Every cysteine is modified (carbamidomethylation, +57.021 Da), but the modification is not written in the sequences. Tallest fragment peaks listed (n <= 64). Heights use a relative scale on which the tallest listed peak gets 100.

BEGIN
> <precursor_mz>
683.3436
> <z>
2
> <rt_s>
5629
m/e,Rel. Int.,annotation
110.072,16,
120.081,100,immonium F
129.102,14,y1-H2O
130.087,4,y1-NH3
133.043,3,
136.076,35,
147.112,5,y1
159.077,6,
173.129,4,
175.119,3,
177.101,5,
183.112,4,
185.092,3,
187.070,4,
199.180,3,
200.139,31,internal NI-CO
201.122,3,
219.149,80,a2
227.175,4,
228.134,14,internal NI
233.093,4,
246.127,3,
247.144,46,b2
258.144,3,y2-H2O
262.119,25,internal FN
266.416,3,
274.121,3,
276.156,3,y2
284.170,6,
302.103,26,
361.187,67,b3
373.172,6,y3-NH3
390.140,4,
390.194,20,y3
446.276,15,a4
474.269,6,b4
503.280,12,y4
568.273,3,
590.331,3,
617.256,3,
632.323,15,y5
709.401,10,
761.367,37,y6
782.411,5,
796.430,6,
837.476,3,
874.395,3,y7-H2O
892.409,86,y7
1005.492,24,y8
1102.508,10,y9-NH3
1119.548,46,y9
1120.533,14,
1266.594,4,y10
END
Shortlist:
* VFNIMEELNEK | highly likely, 90%
Formula: C60H96N14O20S
Monoisotopic mass: 1364.6646 Da
Precursor mass error: +5.9 ppm
Intensity explained: 78%
Backbone bonds with an ion: 10 of 10
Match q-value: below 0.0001

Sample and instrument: The origin of the sample is Arabidopsis thaliana. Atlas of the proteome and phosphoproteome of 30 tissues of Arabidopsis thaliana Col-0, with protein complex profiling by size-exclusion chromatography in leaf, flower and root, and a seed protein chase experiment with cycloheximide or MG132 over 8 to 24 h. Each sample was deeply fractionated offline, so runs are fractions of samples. Recorded for this sample: strain: Columbia-0; genotype: wild type. Peptides were generated by digestion with trypsin. Instrument used: Q Exactive HF. Fragmentation used: HCD.